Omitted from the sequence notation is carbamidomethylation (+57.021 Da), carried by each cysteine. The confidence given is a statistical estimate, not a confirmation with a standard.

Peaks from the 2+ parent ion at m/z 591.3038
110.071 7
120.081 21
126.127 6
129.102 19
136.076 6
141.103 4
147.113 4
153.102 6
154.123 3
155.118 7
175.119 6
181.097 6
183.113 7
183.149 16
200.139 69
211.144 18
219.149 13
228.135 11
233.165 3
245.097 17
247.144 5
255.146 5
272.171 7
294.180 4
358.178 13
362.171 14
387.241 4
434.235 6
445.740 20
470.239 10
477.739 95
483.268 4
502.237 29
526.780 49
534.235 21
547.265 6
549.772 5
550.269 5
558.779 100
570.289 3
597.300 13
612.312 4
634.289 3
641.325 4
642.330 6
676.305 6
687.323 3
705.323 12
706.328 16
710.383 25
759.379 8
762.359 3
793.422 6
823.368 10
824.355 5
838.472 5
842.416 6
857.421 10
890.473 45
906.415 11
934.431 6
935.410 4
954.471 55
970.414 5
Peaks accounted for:
* 136.076 = Y immonium
* 175.119 = y1
* 200.139 = a2
* 228.135 = b2
* 358.178 = int. IPM(ox)
* 434.235 = y4
* 445.740 = y8-CH4SO^2
* 477.739 = y8^2
* 597.300 = y5
* 710.383 = y6
* 793.422 = y7-CH4SO
* 857.421 = y7
* 890.473 = y8-CH4SO
* 954.471 = y8
Proposed sequence: NIPM(ox)LYTASR
Confidence: very strong
Mods: oxidation on M4
Backbone bonds with an ion: 6 of 9
Observed mass: 1180.593 Da

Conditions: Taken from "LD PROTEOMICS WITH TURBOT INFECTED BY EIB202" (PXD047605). Sample: Scophthalmus maximus. Sample conditions: material: liver lipid droplets; time: 48 hours post-injection; treatment: PBS injection (control). Proteins were cut into peptides with trypsin. The spectra come from Q Exactive HF, and fragmentation was by HCD.